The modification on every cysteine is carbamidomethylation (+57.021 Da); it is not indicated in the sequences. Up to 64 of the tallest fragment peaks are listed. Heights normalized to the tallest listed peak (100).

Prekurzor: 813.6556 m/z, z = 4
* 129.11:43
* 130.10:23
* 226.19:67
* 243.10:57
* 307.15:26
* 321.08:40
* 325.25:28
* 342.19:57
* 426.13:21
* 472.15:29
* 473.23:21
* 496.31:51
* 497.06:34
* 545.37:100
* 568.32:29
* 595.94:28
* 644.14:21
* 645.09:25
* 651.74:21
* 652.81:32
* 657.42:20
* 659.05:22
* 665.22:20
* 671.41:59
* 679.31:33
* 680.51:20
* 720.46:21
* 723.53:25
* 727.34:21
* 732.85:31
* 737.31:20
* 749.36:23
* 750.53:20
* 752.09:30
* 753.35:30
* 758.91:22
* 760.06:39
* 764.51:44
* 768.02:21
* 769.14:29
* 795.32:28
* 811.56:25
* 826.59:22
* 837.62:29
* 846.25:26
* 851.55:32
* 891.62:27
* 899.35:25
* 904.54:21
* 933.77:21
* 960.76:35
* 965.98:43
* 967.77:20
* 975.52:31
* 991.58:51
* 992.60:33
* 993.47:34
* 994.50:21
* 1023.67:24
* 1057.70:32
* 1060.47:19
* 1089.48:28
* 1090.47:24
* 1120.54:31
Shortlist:
#1 NKVPQISTNQSHPSAVSTANTPGPS[+79.9663]PNEALK, probability 90%
Molecular formula: C134H220N41O51P
Calculated monoisotopic mass: 3250.5619 Da
Bond coverage: 7 of 30
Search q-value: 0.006
Protein: Protein STE50 (STE50, P25344)
Taxon: Saccharomyces cerevisiae
Measured neutral mass: 3250.593 Da
Order not shown by the fragments: N1-K2, P4-S14, A15-A19, P22-S25, P26-K31
Peak assignments:
| m/z | ion |
|---|---|
| 129.11 | y1-18 |
| 243.10 | b2 |
| 325.25 | b3-17 |
| 342.19 | b3 |
| 545.37 | y10(2+) |
| 595.94 | y11(2+) |
| 652.81 | y12(2+) |
| 671.41 | y6 |
| 749.36 | b7-18 |
| 760.06 | b14(2+) |
| 795.32 | b15(2+) or y23(3+) |
| 991.58 | y10-98 |
| 1089.48 | y10 |
| 1090.47 | y10 M+1 |

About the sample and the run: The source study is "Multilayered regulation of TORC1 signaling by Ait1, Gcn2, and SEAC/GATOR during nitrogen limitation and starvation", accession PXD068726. The sample comes from Saccharomyces cerevisiae. Proteolysis was carried out with trypsin. Mass spectrometer used: Orbitrap Fusion Lumos. Fragments were measured at unit resolution, so match them within 0.5 m/z.